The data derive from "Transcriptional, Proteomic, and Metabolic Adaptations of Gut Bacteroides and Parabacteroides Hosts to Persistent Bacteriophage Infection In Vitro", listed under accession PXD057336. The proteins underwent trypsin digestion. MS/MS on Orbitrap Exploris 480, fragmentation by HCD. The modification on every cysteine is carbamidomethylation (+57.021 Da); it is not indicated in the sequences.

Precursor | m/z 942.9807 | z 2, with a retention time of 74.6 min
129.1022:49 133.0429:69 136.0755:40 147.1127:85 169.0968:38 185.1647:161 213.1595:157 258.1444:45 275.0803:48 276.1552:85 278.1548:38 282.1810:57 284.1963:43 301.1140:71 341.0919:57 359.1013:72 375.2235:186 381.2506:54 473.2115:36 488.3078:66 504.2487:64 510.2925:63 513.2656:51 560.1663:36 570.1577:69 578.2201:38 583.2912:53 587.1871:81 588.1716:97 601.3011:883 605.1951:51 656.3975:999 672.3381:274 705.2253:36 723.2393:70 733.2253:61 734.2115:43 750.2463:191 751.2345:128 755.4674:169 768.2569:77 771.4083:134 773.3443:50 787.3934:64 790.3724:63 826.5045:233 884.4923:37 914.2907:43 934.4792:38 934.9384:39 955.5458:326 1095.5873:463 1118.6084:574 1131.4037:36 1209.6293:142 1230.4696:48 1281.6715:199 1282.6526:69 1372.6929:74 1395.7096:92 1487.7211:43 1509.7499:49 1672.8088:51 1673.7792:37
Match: IVANDYNPNIVAPPEMK (0.99)
PTMs: none
Theoretical neutral mass: 1883.9451 Da
Precursor mass error: +0.9 ppm
Bond coverage: 13 of 16
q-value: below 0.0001
Species: Bacteroides intestinalis
Observed mass: 1883.947 Da
Order not fixed by the main ion series: I1-V2, P8-N9, P14-E15
Peak identities: 601.3011 = y5+, 1095.5873 = y10+, 672.3381 = y6+, 185.1647 = a2+, 213.1595 = b2+, 1209.6293 = y11+, 771.4083 = y7+, 147.1127 = y1+, 1372.6929 = y12+, 301.1140 = internal AND, 504.2487 = y4+, 790.3724 = b7+, 381.2506 = internal IVAP, 583.2912 = y5-H2O+, 1672.8088 = y15+, 513.2656 = b5+, 773.3443 = b7-NH3+, 129.1022 = y1-H2O+, 1487.7211 = y13+, 284.1963 = b3+, 136.0755 = imm Y, 278.1548 = y2+, 884.4923 = y8+
Probable second peptide in the scan: ESCNNYYEAVPAIVEK [z=2] - 276.1552 = y2+, 375.2235 = y3+, 488.3078 = y4+, 605.1951 = b5+, 656.3975 = y6+, 755.4674 = y7+, 768.2569 = b6+, 826.5045 = y8+, 955.5458 = y9+, 1118.6084 = y10+, 1131.4037 = b9+, 1230.4696 = b10+, 1281.6715 = y11+, 1395.7096 = y12+, 1509.7499 = y13+